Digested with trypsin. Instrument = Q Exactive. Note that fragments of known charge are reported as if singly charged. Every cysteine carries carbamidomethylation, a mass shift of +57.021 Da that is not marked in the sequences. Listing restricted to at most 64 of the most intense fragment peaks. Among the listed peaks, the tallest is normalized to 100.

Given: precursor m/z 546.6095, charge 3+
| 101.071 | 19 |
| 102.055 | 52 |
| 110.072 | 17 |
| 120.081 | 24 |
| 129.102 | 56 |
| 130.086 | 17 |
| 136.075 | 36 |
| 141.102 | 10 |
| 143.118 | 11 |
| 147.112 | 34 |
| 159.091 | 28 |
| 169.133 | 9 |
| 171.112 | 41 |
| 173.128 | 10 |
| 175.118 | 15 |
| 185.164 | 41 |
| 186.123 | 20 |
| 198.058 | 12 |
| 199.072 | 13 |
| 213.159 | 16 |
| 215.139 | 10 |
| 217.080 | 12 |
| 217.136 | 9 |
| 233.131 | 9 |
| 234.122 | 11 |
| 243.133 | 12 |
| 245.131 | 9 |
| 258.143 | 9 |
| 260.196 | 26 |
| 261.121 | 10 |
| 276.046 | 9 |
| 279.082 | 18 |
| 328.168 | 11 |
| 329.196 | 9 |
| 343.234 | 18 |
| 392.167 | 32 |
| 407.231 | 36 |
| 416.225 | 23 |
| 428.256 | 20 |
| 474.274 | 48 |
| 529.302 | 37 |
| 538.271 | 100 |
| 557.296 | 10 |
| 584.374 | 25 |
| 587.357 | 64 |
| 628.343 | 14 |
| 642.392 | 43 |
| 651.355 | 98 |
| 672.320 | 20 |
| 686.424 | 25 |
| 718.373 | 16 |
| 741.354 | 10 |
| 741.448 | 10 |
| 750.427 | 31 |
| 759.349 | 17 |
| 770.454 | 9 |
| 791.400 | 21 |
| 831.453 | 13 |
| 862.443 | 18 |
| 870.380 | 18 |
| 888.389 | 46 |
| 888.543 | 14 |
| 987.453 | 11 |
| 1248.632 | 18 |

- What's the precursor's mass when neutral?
  Applying (m/z − 1.00728) × 3 yields 1636.807 Da.

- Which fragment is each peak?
  y1 147.112; y2 260.196; y3 407.231; y4 538.271; y5 651.355; y6 750.427; b2 186.123; b5 557.296; b6 672.320; b7 759.349; b8 888.389; b9 987.453; y1-H2O 129.102; y1-NH3 130.086; y3-CH4SO 343.234; y4-CH4SO 474.274; y5-CH4SO 587.357; y6-CH4SO 686.424; y7-NH3 862.443; b3-H2O²⁺ 141.102; b8-H2O 870.380; LMM[Oxidation] internal 392.167; immonium E 102.055

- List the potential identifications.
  {"GKIEEDSEVLMM[Oxidation]IK": "probable"}

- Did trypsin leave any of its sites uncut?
  The number of missed sites is 1: after K2.